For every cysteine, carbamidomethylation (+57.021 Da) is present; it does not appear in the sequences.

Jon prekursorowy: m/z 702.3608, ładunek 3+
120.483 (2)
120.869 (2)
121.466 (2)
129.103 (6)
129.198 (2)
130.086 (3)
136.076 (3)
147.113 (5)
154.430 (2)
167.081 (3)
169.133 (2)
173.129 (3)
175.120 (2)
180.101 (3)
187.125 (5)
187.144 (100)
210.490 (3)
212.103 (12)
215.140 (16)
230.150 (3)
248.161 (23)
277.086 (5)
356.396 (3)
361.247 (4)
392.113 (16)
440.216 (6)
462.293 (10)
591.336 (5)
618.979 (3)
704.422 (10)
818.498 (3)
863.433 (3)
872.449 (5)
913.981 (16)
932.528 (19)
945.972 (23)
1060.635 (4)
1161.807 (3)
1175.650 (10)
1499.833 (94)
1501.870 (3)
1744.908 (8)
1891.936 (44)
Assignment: TLM(ox)EDPNIDKDILETITK 0.99
Modifications: oxidation on M3
Share of listed intensity explained: 76%
Bond coverage: 12 of 17
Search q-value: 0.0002
Taxon: Trichoplusia ni
Measured neutral mass: 2104.061 Da
Marked peaks:
120.483 (2) (?)
120.869 (2) (?)
121.466 (2) (?)
129.103 (6) (y1-18)
129.198 (2) (?)
130.086 (3) (y1-17)
136.076 (3) (?)
147.113 (5) (y1)
154.430 (2) (?)
167.081 (3) (?)
169.133 (2) (?)
173.129 (3) (?)
175.120 (2) (?)
180.101 (3) (?)
187.125 (5) (?)
187.144 (100) (a2)
210.490 (3) (?)
212.103 (12) (int. PN)
215.140 (16) (b2)
230.150 (3) (y2-18)
248.161 (23) (y2)
277.086 (5) (int. M(ox)E)
356.396 (3) (?)
361.247 (4) (y3)
392.113 (16) (int. M(ox)ED)
440.216 (6) (int. DPNI)
462.293 (10) (y4)
591.336 (5) (y5)
618.979 (3) (?)
704.422 (10) (y6)
818.498 (3) (?)
863.433 (3) (?)
872.449 (5) (y15(2+))
913.981 (16) (?)
932.528 (19) (y8)
945.972 (23) (y16(2+))
1060.635 (4) (y9)
1161.807 (3) (?)
1175.650 (10) (y10)
1499.833 (94) (y13)
1501.870 (3) (?)
1744.908 (8) (?)
1891.936 (44) (?)

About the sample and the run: Species listed for the study: Spodoptera frugiperda and Trichoplusia ni. Recorded for this sample: strain: High Five; material: cells; extract: tryptic peptides, high pH reversed-phase prefractionated; method: MaxQuant Andromeda peak list, HCD FTMS. Peptides were generated by digestion with trypsin. Fragment peaks have been charge-reduced to 1+ wherever their charge could be determined.